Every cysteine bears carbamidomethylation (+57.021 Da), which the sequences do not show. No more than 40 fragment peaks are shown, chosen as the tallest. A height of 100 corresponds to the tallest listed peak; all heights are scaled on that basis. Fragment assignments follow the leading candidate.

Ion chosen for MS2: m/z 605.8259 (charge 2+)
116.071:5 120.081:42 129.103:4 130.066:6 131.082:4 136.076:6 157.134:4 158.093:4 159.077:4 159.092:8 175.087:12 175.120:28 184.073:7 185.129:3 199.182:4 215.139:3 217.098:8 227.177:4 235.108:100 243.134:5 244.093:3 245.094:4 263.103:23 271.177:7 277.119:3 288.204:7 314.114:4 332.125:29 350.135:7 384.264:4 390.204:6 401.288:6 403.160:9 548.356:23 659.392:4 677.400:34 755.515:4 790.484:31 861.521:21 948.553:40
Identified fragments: y1 at 175.12, y2 at 288.20, y3 at 401.29, y4 at 548.36, y5 at 677.40, y6 at 790.48, y7 at 861.52, y8 at 948.55, b2 at 263.10, b3 at 350.14, y1-NH3 at 158.09, y2-NH3 at 271.18, y3-NH3 at 384.26, y5-H2O at 659.39, b2-H2O at 245.09, b3-H2O at 332.13, b4-H2O at 403.16, a2 at 235.11, internal SA-CO at 131.08, internal AI-CO at 157.13, internal SA at 159.08, internal AI at 185.13, internal LL-CO at 199.18, internal IE-CO at 215.14, internal LL at 227.18, internal IE at 243.13, internal EF at 277.12, internal IEF at 390.20, Imm-F at 120.08
Potential peptides:
1. DFSAIEFLLR	secure, 99%
Calculated monoisotopic mass: 1209.6394 Da
Cleavages seen: 8 of 9
Species: Neurospora crassa
Order not shown by the fragments: D1-F2

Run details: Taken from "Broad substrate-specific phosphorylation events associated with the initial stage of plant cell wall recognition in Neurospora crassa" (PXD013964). This sample is of Neurospora crassa origin. Sample conditions: strain: FGSC 2489; genotype: wild type; medium: Vogel's salts, pre-grown on 2% sucrose; treatment: cellobiose; dose: 0.5%; time: 2 minute. Proteins were subjected to digestion with trypsin. MS/MS acquired on Q Exactive.